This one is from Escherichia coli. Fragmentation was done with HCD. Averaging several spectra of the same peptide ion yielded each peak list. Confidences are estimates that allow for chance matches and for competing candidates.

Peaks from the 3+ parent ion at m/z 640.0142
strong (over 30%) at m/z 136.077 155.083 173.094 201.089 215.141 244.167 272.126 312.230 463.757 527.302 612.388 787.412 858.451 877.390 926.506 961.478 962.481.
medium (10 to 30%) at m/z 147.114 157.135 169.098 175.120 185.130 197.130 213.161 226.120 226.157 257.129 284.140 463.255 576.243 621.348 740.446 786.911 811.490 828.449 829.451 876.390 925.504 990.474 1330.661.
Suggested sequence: ALESTSLYEIAQPVLQR (highly likely)
Modified residues: none
Cleavages seen: 5 of 16
Ion assignments:
y1	175.120
y5	612.388
y6	740.446
y7	811.490
b2	185.130
y15-H2O++	858.451
a2	157.135
immonium Y	136.077